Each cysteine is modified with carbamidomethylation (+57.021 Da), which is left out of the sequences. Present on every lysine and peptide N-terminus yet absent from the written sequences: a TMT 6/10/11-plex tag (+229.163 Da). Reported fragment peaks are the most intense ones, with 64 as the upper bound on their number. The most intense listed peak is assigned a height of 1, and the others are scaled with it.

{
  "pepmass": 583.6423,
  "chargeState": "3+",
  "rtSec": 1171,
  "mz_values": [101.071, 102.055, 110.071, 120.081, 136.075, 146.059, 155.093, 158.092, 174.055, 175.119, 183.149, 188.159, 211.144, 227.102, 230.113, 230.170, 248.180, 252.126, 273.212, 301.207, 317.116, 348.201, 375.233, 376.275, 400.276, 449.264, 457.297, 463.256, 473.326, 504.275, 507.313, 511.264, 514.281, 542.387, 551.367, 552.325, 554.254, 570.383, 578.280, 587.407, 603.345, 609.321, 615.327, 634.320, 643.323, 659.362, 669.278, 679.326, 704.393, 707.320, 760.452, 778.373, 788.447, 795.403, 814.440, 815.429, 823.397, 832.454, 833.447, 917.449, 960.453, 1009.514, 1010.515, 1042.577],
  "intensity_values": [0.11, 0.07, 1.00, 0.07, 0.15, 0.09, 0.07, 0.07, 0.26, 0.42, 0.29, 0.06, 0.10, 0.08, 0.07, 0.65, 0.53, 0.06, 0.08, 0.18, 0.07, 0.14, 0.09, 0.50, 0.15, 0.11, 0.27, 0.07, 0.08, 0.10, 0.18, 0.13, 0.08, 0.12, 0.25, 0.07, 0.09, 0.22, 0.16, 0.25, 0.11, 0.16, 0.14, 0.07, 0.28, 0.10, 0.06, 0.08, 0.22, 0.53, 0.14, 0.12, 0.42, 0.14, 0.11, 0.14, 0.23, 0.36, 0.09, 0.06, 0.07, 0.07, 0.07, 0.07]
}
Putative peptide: GM(ox)SGEPIQTVESIR (0.99)
Modifications: oxidation on M2 | Chemical formula: C70[13C]4H126N19[15N]O26S | Mass error: +4.2 ppm | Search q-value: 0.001 | Protein match: Regulation of nuclear pre-mRNA domain-containing protein 2 (RPRD2, A0A8V1ADY4) | Protein's organism: Gallus gallus | Measured neutral mass: 1747.905 Da | Residues whose order the peaks leave open: G1-G4, P6-I7, S12-I13
Peak labels: whole tag = 230.170 | b5 = 707.320 | y1 = 175.119 | y7 = 832.454 | b5-CH4SO = 643.323 | y6 = 704.393 | b4 = 578.280 | y7-NH3 = 815.429 | imm. Q = 101.071 | y7-H2O = 814.440 | y5 = 603.345 | y4 = 504.275 | y3 = 375.233 | b4-CH4SO = 514.281 | a5 = 679.326 | y9 = 1042.577 | imm. E = 102.055 | y1-NH3 = 158.092 | b7 = 917.449

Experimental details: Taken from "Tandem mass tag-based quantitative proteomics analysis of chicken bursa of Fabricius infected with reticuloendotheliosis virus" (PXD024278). Sample source (organism): Gallus gallus. Conditions of this sample: strain: specific-pathogen-free chicken; material: bursa of Fabricius; fraction: 5. The proteins underwent trypsin digestion. Precursors were fragmented using HCD; instrument: Q Exactive Plus.